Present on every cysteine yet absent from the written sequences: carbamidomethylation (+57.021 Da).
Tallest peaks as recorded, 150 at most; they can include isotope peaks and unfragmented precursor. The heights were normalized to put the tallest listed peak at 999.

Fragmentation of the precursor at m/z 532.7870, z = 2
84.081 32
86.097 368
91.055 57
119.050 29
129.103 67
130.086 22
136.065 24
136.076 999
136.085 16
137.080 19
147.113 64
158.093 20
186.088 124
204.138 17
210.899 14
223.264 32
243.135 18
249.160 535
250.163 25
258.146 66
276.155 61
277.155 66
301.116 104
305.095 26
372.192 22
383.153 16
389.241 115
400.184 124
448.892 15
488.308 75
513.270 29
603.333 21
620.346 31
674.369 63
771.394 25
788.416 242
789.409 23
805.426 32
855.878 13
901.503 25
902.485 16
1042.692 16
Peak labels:
mz,ion
84.081,imm K-17
86.097,imm L/I
129.103,y1-18
130.086,y1-17
136.076,imm Y
137.080,imm Y M+1
147.113,y1
158.093,internal-NA-28
186.088,internal-NA
243.135,internal-LE
249.160,a2
250.163,a2 M+1
258.146,y2-18
276.155,y2
277.155,b2
301.116,internal-NAD
389.241,y3
400.184,internal-NADV
488.308,y4
603.333,y5
674.369,y6
771.394,b7-18
788.416,y7
789.409,b7
901.503,y8
Interpretation: YINADVLEK
How sure: firm
Other candidates: none close
Chemical formula: C48H77N11O16
Monoisotopic mass: 1063.5550 Da
Matched intensity: 89%
Cleavages seen: 8 of 8
From protein: Xaa-Pro aminopeptidase (SMACR_04549, A0A8S8ZHE1)

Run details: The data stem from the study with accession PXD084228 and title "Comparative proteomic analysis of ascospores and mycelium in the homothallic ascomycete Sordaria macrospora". Organism: Sordaria macrospora. Digestion of the proteins employed trypsin. Note that the data were acquired on Q Exactive HF with HCD fragmentation.